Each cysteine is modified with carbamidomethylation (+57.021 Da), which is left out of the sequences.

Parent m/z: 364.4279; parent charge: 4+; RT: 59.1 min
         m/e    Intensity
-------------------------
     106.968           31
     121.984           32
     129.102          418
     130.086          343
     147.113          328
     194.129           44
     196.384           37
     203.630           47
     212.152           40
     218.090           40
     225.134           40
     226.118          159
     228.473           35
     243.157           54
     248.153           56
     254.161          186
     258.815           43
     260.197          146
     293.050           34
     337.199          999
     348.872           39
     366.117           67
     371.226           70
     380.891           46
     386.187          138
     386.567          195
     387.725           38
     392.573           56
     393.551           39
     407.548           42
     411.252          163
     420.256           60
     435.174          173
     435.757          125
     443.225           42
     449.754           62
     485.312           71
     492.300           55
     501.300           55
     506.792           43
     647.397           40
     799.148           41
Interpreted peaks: 129.102 is y1-H2O | 130.086 is y1-NH3 | 147.113 is y1 | 218.090 is b3^2 | 226.118 is internal PQ | 243.157 is y4^2 | 248.153 is y6^3 | 254.161 is internal PR | 260.197 is y2 | 337.199 is b3-H3PO4 | 371.226 is y3-NH3 | 386.187 is b6-H3PO4^2 | 411.252 is y7-H2O^2 | 420.256 is y7^2 | 435.174 is b3 | 485.312 is y4
ID: T[+79.9663]PRT[+79.9663]PRTPQLK (confidence 80%); else T[+79.9663]PRTPRT[+79.9663]PQLK (confidence 15%)
Positional isomers that this scan does not fully resolve.
Measured neutral mass: 1453.682 Da

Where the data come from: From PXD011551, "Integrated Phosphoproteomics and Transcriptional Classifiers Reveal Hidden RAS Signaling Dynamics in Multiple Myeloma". Derived from Homo sapiens. Sample conditions: health: multiple myeloma; strain: AMO-1; extract: phosphopeptide enrichment (Fe3+-IMAC). Peptides were generated by digestion with trypsin. Fragmentation: HCD; instrument: Q Exactive Plus.